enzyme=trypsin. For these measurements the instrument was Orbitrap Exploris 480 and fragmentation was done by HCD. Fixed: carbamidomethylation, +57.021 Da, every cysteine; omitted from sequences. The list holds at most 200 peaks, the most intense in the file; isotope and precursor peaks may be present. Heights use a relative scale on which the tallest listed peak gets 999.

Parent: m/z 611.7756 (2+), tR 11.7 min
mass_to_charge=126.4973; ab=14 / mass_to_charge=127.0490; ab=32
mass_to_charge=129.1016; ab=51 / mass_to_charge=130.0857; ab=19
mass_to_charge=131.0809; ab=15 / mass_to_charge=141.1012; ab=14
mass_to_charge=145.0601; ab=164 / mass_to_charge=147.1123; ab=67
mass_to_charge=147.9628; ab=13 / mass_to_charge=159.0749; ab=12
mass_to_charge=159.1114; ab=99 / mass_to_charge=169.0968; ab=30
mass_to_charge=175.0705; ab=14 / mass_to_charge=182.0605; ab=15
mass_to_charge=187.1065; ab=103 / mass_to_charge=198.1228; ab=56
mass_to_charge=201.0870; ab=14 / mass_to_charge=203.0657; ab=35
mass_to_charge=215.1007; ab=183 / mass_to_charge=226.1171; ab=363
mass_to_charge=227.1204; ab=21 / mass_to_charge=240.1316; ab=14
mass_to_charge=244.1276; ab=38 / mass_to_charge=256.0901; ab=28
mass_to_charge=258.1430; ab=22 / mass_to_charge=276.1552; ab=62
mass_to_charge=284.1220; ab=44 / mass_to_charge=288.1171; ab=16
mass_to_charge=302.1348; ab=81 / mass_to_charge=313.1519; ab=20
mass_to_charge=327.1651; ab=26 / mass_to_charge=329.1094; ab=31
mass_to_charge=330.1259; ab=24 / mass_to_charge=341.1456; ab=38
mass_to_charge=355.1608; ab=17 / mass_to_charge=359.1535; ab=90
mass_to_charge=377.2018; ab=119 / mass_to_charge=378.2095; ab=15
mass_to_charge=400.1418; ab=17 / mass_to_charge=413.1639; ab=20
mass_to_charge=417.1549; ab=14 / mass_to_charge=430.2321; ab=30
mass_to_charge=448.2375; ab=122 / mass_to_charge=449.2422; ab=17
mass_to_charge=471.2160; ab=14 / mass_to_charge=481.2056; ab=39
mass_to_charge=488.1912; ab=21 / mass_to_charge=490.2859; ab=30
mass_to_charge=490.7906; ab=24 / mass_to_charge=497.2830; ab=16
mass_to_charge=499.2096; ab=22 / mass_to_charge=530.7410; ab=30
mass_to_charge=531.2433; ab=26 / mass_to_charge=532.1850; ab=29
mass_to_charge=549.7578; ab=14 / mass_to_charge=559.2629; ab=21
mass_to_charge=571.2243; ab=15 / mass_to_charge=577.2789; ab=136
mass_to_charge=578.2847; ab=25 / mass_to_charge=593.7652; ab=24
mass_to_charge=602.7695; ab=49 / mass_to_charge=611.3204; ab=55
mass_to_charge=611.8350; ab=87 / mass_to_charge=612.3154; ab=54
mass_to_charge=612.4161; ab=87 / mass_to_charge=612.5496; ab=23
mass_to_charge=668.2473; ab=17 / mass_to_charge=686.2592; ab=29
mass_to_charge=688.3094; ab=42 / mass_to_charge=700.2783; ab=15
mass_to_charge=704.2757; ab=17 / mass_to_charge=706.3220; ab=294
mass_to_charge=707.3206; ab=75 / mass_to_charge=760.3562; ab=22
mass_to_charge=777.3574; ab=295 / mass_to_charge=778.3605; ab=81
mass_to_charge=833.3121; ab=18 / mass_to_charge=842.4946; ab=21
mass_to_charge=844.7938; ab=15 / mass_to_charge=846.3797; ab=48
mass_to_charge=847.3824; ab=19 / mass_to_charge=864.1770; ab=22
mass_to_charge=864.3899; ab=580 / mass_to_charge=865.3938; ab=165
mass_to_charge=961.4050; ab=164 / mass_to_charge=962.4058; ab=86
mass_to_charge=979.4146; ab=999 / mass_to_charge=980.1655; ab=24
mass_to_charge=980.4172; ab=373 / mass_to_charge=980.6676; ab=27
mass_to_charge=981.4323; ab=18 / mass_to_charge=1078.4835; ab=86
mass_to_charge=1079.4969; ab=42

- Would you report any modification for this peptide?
  No, none.

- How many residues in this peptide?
  Number of residues: 12.

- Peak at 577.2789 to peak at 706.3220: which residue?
  The spacing comes out at 129.0431. That corresponds to glutamate (E), residue mass 129.0426.

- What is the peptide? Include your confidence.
  1. GSVDSAEEATEK: 0.99

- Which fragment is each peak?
  y1 (147.1123), y2 (276.1552), y3 (377.2018), y4 (448.2375), y5 (577.2789), y6 (706.3220), y7 (777.3574), y8 (864.3899), y9 (979.4146), y10 (1078.4835), b2 (145.0601), b3 (244.1276), b4 (359.1535), y1-H2O (129.1016), y1-NH3 (130.0857), y2-H2O (258.1430), y6-H2O (688.3094), y8-H2O (846.3797), y9-H2O (961.4050), y9-H2O 2+ (481.2056), y10-H2O 2+ (530.7410), b2-H2O (127.0490), b3-H2O (226.1171), b4-H2O (341.1456), b6-H2O (499.2096), p-H2O 2+ (602.7695), int. SA-CO (131.0809), int. SA (159.0749), int. SV-CO (159.1114), int. SV-H2O (169.0968), int. DS-CO (175.0705), int. SV (187.1065), int. AE (201.0870), int. DS (203.0657), int. VD (215.1007), int. SVD-H2O (284.1220), int. SAE (288.1171), int. SVD (302.1348), int. AEE (330.1259), b3-H2O M+1 (227.1204), y4 M+1 (449.2422), y10-H2O 2+ M+1 (531.2433), y5 M+1 (578.2847), y6 M+1 (707.3206), y7 M+1 (778.3605), y8-H2O M+1 (847.3824), y8 M+1 (865.3938), y9-H2O M+1 (962.4058), y9 M+1 (980.4172)

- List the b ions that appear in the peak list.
  b2, b3 and b4.

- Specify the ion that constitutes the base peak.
  You are looking at y9 at m/z 979.4146, which corresponds to the last 9 residues (DSAEEATEK), charge 1+.

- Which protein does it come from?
  Desumoylating isopeptidase 1 homolog (F36D4.5, H2KZK4), residues 190 to 201.

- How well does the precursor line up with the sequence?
  From the calculated m/z, 611.7753, an error of +0.5 ppm follows.